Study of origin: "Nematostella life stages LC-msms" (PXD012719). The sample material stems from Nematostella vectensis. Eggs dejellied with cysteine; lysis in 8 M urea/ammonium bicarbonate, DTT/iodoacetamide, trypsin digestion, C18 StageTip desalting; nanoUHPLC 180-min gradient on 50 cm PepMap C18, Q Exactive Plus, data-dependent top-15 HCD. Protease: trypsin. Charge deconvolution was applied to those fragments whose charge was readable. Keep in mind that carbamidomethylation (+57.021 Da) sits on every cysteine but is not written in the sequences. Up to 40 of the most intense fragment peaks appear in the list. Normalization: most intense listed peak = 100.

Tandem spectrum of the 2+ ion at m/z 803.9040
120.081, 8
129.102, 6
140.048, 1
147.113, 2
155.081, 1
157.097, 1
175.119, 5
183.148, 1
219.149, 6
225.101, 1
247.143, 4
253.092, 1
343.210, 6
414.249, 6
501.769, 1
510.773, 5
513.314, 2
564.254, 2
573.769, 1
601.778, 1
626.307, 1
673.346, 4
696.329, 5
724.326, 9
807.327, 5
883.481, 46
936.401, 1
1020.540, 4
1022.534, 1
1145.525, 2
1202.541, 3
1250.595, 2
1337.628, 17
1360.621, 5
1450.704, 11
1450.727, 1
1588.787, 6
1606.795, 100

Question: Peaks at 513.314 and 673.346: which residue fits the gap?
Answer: Delta = 160.032; match: cysteine (C) with carbamidomethylation (residue mass 160.031).

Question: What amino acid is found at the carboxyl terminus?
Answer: It is arginine (R).

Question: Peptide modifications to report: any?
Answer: No, none.

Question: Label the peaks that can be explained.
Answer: 175.119 is y1 +R, 343.210 is y3 +PA, 414.249 is y4 +A, 513.314 is y5 +V, 673.346 is y6 +C, 883.481 is y8 +PL, 1020.540 is y9 +H, 510.773 is y9^2, 1250.595 is y11 +DD, 1337.628 is y12 +S, 1450.704 is y13 +I, 157.097 is b2 +GV, 724.326 is b7, 129.102 is a2, 696.329 is a7, 1606.795 is precursor, 253.092 is int(DH)

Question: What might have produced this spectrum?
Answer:
1. GVISDDHPLCVAPAR, very high

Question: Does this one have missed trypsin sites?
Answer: No site was missed.

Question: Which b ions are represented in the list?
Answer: b2 and b7.

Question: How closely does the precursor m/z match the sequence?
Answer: Calculation gives m/z 803.9039, hence an error of +0.1 ppm.

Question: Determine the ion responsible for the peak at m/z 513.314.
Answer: The ion observed at m/z 513.314 is y5. It represents the last 5 residues (VAPAR), charge 1+.